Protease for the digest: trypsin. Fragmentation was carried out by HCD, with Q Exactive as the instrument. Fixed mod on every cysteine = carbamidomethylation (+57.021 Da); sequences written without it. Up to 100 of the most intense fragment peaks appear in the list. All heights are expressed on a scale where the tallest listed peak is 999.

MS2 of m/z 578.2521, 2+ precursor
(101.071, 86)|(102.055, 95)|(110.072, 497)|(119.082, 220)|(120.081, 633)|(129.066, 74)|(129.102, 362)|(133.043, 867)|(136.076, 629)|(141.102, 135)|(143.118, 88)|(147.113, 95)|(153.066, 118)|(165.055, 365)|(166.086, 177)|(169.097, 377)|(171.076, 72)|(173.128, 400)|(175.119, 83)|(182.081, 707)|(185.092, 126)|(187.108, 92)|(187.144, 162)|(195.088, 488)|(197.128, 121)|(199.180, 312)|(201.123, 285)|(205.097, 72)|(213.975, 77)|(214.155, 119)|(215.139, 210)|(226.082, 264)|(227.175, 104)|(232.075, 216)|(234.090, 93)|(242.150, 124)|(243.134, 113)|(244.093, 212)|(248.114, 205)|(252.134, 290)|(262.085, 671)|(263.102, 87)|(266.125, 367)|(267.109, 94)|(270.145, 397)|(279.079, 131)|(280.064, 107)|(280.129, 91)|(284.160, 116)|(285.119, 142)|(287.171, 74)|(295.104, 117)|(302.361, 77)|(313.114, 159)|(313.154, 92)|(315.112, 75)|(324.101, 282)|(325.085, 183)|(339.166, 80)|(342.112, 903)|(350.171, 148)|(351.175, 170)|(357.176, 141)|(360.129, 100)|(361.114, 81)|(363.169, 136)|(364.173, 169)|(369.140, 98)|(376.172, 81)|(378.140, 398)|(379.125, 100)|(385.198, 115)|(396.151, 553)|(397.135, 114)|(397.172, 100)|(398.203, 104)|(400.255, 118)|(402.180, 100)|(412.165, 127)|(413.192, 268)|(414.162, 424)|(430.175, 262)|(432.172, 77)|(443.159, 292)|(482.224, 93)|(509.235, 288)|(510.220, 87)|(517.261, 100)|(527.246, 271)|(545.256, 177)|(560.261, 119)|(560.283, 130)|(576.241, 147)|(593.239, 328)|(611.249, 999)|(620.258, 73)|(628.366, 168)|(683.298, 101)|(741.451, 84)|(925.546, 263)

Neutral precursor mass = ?
1154.490 Da, obtained as 2 × (m/z − 1.00728).

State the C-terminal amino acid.
Y, that is, tyrosine.

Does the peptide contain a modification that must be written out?
No modifications to list.

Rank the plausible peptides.
ENSTLPATCY
Confidence: high

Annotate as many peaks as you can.
611.249 [y5+]; 342.112 [y2+]; 133.043 [imm. C(cam)]; 182.081 [y1+]; 136.076 [imm. Y]; 414.162 [b4-H2O+]; 270.145 [int(PAT)]; 593.239 [y5-H2O+]; 443.159 [y3+]; 252.134 [int(PAT-H2O)]; 324.101 [y2-H2O+]; 527.246 [b5-H2O+]; 226.082 [b2-H2O+]; 430.175 [int(PATC)]; 244.093 [b2+]; 545.256 [b5+]; 313.114 [b3-H2O+]; 517.261 [a5+]; 102.055 [a1+]; 432.172 [b4+]

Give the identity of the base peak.
The ion y5+ gives the peak at m/z 611.249; it corresponds to the last 5 residues (PATCY), charge 1+.

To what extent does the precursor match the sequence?
Calculation gives m/z 578.2530, hence an error of -1.5 ppm.